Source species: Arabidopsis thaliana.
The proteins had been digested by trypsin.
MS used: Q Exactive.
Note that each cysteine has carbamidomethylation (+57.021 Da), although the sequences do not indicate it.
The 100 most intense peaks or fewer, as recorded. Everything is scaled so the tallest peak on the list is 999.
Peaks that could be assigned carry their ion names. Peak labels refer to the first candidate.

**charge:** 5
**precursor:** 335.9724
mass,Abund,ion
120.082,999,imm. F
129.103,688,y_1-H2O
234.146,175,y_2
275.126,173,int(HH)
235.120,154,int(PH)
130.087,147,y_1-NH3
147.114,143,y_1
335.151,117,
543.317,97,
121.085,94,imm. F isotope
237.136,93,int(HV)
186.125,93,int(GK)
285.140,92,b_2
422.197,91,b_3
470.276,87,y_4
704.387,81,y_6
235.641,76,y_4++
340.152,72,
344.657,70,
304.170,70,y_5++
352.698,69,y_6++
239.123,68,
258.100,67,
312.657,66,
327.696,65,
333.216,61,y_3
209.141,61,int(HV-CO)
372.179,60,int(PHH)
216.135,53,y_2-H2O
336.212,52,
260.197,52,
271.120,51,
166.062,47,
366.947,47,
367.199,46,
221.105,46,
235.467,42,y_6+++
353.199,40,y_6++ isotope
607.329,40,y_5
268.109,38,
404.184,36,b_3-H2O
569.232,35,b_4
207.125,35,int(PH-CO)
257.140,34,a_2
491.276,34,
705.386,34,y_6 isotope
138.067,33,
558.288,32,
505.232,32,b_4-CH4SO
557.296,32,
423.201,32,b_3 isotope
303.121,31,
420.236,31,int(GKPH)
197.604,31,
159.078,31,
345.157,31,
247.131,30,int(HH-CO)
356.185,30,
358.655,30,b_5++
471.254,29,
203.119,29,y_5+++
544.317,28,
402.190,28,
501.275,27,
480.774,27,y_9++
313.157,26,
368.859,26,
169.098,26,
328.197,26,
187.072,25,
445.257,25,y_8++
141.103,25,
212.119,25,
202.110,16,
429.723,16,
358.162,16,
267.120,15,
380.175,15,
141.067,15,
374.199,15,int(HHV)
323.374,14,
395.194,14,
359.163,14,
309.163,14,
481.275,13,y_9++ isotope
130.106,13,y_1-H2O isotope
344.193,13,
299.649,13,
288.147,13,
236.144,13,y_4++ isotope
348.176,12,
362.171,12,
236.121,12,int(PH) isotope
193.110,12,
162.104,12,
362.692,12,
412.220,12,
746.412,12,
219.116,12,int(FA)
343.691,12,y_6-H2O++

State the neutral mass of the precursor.
1674.826 Da, from (m/z − 1.00728) × 5.

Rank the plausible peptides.
FHHM[Oxidation]FAGKPHHVSK
Match probability: 0.99

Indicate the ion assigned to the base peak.
Identity of m/z 120.082: imm. F - the immonium ion of phenylalanine.

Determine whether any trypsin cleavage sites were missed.
There are none.

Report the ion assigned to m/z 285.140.
The annotation at m/z 285.140 is b_2, which stands for the first 2 residues (FH), charge 1+.

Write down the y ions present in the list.
y1, y2, y3, y4, y5, y6, y8 and y9.